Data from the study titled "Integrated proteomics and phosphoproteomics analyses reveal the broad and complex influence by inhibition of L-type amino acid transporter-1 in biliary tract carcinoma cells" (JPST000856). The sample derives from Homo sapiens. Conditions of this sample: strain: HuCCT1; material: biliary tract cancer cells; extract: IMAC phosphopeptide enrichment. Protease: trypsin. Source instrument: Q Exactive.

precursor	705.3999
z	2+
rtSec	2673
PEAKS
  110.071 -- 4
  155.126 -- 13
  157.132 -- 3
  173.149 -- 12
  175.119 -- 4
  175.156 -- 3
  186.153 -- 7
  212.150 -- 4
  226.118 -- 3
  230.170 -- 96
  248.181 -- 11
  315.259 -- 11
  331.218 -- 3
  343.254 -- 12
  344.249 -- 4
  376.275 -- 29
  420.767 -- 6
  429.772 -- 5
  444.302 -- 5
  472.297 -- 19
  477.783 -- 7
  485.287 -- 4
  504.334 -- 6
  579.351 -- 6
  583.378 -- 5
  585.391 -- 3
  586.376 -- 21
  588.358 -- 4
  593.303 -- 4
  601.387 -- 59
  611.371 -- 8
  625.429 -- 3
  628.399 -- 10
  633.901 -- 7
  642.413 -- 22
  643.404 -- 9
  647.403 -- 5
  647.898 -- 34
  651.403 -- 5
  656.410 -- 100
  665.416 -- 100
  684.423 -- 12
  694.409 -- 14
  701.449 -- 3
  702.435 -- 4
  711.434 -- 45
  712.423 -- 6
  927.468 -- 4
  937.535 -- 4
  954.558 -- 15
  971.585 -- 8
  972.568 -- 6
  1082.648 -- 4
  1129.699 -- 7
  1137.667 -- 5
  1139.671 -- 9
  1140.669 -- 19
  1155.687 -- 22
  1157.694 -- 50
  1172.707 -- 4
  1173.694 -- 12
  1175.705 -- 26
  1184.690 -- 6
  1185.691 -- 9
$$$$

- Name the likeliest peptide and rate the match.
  {"[+229.1629]-LERT[+79.9663]PQK[+229.1629]": "99%"}

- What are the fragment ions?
  376.275 y1, 504.334 y2, 601.387 y3, 343.254 b1, 472.297 b2, 628.399 b3, 583.378 y3-H2O, 684.423 y4-H3PO4, 420.767 y5-H3PO4 2+, 485.287 y6-H3PO4 2+, 611.371 b3-NH3, 711.434 b4-H3PO4, 315.259 a1, 444.302 a2, 656.410 p-H3PO4 2+, 230.170 intact tag

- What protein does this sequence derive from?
  Replication factor C subunit 1 (RFC1, P35251), residues 503 to 509.

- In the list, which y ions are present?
  y1, y2 and y3.